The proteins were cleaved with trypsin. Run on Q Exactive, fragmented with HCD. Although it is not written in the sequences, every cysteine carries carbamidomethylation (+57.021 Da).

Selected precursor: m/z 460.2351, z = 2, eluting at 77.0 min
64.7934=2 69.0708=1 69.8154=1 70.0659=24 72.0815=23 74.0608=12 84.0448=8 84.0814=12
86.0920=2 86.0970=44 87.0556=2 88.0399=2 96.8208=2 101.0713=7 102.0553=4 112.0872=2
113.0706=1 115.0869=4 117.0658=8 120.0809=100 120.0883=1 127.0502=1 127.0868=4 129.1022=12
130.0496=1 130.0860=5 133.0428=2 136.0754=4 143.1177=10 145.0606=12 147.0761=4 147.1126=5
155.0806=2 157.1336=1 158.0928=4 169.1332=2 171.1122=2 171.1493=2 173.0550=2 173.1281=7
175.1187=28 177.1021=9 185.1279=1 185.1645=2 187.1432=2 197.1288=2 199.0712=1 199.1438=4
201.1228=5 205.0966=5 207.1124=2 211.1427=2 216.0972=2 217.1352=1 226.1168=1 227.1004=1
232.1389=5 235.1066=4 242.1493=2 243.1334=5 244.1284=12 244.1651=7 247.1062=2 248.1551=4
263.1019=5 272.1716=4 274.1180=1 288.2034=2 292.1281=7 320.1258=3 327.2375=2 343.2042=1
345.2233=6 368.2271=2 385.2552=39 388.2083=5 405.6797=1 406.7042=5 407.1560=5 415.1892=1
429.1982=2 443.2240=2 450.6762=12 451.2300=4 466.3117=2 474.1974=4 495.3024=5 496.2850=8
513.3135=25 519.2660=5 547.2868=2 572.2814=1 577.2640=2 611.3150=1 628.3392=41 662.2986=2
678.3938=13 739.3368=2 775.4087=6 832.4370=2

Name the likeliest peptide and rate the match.
SGFDQPLR
Estimated probability: 0.99

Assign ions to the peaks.
immonium P at 70.0659, immonium Q-NH3 at 84.0448, immonium L/I at 86.0970, immonium D at 88.0399, immonium Q at 101.0713, immonium R-NH3 at 112.0872, a2 at 117.0658, immonium F at 120.0809, b2-H2O at 127.0502, b2 at 145.0606, y1-NH3 at 158.0928, y1 at 175.1187, internal-GF-CO at 177.1021, internal-GF at 205.0966, internal-PL at 211.1427, internal-QP at 226.1168, internal-FD-CO at 235.1066, internal-FD at 263.1019, b3-H2O at 274.1180, y2 at 288.2034, b3 at 292.1281, internal-GFD at 320.1258, y3-NH3 at 368.2271, y3 at 385.2552, y6^2 at 388.2083, b4 at 407.1560, precursor-H2O^2 at 451.2300, y4-H2O at 495.3024, y4-NH3 at 496.2850, y4 at 513.3135, y5-NH3 at 611.3150, y5 at 628.3392, y6 at 775.4087, y7 at 832.4370